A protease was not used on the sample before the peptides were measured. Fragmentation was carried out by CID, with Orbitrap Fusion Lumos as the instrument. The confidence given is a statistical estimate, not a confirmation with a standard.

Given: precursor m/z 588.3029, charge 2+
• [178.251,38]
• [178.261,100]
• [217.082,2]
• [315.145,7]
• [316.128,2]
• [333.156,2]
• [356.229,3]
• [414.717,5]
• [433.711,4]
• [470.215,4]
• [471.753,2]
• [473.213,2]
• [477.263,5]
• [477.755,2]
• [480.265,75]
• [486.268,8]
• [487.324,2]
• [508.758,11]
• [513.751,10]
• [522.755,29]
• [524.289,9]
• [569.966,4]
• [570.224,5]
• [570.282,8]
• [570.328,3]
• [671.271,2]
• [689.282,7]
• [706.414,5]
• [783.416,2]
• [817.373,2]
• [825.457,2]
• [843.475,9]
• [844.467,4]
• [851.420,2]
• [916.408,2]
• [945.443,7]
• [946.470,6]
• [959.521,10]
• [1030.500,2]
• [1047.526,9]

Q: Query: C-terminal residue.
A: Leucine or isoleucine, i.e. L/I.

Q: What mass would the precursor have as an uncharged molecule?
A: In daltons, 1174.591, from (m/z − 1.00728) × 2.

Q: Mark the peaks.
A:
| m/z | ion |
|---|---|
| 487.32 | y4 |
| 959.52 | y8 |
| 480.27 | y8++ |
| 217.08 | b2 +SE |
| 689.28 | b6 |
| 817.37 | b7 +K |
| 945.44 | b8 +Q |
| 522.76 | b9++ +V |
| 844.47 | y7-H2O |
| 471.75 | y8-NH3++ |
| 671.27 | b6-H2O |
| 513.75 | b9-H2O++ |
| 356.23 | internal-KQV |

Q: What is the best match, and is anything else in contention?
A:
1. SEPDM(ox)IKQVL: 99%

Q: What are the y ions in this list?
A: y4 and y8.

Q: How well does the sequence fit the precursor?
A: By calculation the m/z is 588.3025, which means an error of +0.7 ppm.

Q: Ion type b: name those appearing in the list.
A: b2, b6, b7, b8 and b9.